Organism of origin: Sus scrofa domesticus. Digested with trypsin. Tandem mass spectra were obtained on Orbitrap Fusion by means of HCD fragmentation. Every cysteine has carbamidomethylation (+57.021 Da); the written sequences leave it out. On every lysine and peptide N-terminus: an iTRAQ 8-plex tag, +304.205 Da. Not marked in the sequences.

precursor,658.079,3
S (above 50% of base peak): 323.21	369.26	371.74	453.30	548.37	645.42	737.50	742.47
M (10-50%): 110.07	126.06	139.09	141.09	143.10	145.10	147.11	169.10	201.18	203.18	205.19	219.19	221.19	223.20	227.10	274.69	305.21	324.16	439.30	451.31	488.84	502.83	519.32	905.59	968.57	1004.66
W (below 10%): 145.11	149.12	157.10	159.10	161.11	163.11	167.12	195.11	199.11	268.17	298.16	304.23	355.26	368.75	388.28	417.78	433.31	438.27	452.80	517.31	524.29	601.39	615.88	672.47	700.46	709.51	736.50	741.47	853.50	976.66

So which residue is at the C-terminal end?
It is lysine (K).

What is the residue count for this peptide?
The peptide is 10 residues long.

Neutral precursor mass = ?
Subtract 1.00728 from the m/z and multiply the result by 3: 1971.215 Da.

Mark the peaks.
y1+	451.31
y2+	548.37
y2++	274.69
y3+	645.42
y3++	323.21
y4+	742.47
y4++	371.74
y6+	968.57
b1+	737.50
b1++	369.26
b2++	417.78
b3+	905.59
b3++	453.30
b4+	1004.66
b4++	502.83
b6++	615.88
y1-H2O+	433.31
y5-H2O+	853.50
a1+	709.51
a4+	976.66
int(PP-CO)	167.12
int(PA)	169.10
int(PP)	195.11
int(PE)	227.10
int(PAV)	268.17
int(PEP)	324.16
whole tag	305.21

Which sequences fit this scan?
KPAVPEPPPK
P(correct): 0.99

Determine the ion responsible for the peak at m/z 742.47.
At m/z 742.47: y4+, corresponding to the last 4 residues (PPPK), charge 1+.